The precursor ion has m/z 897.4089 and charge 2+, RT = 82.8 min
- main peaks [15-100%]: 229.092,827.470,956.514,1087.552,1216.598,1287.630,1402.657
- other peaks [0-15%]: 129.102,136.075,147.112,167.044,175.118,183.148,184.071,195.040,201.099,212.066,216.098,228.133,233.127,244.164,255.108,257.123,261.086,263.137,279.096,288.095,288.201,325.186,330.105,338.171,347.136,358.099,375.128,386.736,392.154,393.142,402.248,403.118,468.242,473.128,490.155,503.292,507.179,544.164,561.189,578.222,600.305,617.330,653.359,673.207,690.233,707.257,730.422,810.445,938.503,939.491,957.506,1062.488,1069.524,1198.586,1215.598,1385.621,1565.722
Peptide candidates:
- NNYDAEMEPLNTNLR (prob. 0.99)
Chemical formula: C74H116N22O28S
Bond coverage: 13 of 14
Stretches of unproven order: none
Fragment ions: y7 at 827.470; y9 at 1087.552; y12 at 1402.657; y8 at 956.514; y11 at 1287.630; y10 at 1216.598; b2 at 229.092; b2-NH3 at 212.066; y7-NH3 at 810.445; b3 at 392.154; imm. Y at 136.075; y13 at 1565.722; y1 at 175.118; y5 at 617.330; b6-NH3 at 690.233; b4 at 507.179; y10-H2O at 1198.586; b4-NH3 at 490.155; b3-NH3 at 375.128; y8-H2O at 938.503; y8-NH3 at 939.491; y12-NH3 at 1385.621; internal PLN at 325.186; y4 at 503.292; y3 at 402.248; b5-NH3 at 561.189; internal YD at 279.096; y6 at 730.422; y5-NH3 at 600.305; b6 at 707.257; a2 at 201.099; internal PLNTNL at 653.359; y2 at 288.201; b5 at 578.222; internal LN at 228.133; internal NT at 216.098

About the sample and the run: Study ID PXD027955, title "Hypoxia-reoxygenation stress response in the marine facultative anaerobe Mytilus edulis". Source species: Mytilus edulis. Sample details: material: digestive gland mitochondria; extract: phosphoprotein enrichment; treatment: hypoxia-reoxygenation (10 min anoxia, 15 min reoxygenation). The proteins underwent trypsin digestion. Data were collected on Q Exactive.